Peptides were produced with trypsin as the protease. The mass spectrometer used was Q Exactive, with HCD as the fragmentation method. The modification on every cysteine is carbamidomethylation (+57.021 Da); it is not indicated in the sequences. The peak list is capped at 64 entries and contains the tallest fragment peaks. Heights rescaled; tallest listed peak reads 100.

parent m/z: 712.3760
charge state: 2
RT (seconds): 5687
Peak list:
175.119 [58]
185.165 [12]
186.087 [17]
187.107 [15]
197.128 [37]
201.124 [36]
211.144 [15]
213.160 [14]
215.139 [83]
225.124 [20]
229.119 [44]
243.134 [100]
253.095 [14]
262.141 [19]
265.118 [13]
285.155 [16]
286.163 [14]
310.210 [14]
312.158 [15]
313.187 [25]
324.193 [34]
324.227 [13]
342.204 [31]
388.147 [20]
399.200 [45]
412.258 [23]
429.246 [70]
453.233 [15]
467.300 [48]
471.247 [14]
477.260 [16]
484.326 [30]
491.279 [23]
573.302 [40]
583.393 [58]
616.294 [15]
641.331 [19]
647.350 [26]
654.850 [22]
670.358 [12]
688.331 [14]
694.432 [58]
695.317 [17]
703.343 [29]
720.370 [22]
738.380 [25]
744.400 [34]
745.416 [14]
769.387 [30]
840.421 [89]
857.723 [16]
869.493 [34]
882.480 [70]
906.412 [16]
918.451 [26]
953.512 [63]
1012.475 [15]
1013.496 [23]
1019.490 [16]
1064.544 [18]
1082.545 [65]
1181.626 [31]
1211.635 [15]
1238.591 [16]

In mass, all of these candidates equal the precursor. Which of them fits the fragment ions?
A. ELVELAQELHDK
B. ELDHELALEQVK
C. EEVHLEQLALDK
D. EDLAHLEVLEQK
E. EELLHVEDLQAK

The answer is A. b and y ions matched to peaks: 12 for A, 2 for B, 1 for C, 1 for D and 0 for E.

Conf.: 0.99
Fragment ions: 262.14 is y2, 399.20 is y3, 641.33 is y5, 769.39 is y6, 840.42 is y7, 953.51 is y8, 477.26 is y8++, 1082.55 is y9, 1181.63 is y10, 243.13 is b2, 342.20 is b3, 471.25 is b4, 1064.54 is y9-H2O, 225.12 is b2-H2O, 324.19 is b3-H2O, 453.23 is b4-H2O, 573.30 is b10-NH3++, 215.14 is a2, 313.19 is internal LAQ